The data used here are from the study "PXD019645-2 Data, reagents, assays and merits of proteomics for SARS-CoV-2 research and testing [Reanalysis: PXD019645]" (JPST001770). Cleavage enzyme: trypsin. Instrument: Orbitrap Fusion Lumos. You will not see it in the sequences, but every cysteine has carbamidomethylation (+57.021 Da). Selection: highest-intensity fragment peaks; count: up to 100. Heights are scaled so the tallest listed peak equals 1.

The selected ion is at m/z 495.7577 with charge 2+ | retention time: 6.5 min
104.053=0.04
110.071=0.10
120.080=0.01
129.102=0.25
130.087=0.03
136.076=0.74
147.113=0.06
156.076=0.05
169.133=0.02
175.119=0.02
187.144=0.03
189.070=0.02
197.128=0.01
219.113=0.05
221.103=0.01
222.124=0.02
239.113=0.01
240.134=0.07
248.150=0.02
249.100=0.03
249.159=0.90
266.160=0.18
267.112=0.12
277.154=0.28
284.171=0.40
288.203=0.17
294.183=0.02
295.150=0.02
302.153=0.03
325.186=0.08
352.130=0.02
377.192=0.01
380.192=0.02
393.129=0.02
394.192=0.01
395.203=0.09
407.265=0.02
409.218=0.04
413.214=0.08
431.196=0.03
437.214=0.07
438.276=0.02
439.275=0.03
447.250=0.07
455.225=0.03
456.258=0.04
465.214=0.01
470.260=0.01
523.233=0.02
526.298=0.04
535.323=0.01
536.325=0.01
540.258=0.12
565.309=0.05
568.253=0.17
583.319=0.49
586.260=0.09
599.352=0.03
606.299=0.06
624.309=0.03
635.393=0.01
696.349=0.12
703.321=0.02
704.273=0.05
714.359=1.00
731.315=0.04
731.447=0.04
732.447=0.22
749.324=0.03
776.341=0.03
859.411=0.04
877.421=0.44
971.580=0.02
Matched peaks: [(104.05, "Imm-M"), (110.07, "Imm-H"), (129.10, "y1-H2O"), (130.09, "y1-NH3"), (136.08, "Imm-Y"), (147.11, "y1"), (189.07, "internal MG"), (249.16, "a2"), (266.16, "y2-H2O"), (277.15, "b2"), (284.17, "y2"), (302.15, "internal MGL"), (352.13, "internal YMG"), (380.19, "internal LEH"), (395.20, "y3-H2O"), (413.21, "y3"), (431.20, "internal MGLE"), (437.21, "internal GLEH"), (465.21, "b4"), (526.30, "y4"), (565.31, "y5-H2O"), (583.32, "y5"), (696.35, "y6-H2O"), (714.36, "y6"), (859.41, "y7-H2O"), (877.42, "y7")]
Peptide call: LYMGLEHK - 99%
Modifications: none | Elemental formula: C45H71N11O12S | Theoretical neutral mass: 989.5004 Da | Intensity explained: 72% | Backbone bonds with an ion: 7 of 7 | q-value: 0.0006 | Order not fixed by the main ion series: none